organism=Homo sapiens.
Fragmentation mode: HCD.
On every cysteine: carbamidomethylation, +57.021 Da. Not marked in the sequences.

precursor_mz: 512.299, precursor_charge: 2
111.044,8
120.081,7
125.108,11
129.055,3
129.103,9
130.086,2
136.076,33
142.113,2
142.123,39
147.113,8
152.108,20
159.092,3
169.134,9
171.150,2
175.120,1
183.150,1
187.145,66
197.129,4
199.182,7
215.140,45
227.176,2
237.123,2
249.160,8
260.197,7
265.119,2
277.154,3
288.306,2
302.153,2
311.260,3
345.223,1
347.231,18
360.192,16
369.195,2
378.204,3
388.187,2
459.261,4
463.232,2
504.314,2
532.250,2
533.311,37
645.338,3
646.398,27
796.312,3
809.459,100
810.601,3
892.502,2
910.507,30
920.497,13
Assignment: LTYLWSLK
Reliability: 99%
Alternatives: none in contention
Chemical formula: C51H78N10O12
Calculated monoisotopic mass: 1022.5801 Da
Measured neutral mass: 1022.583 Da
Stretches of unproven order: none
Peak identities: y1-H2O+ at 129.10, y1-NH3+ at 130.09, imm Y at 136.08, y1+ at 147.11, imm W at 159.09, a2+ at 187.15, b2-H2O+ at 197.13, b2+ at 215.14, internal TY-CO at 237.12, internal YL-CO at 249.16, y2+ at 260.20, internal TY at 265.12, internal YL at 277.15, y3+ at 347.23, b3-H2O+ at 360.19, b3+ at 378.20, y4+ at 533.31, y5+ at 646.40, y6+ at 809.46, y7-H2O+ at 892.50, y7+ at 910.51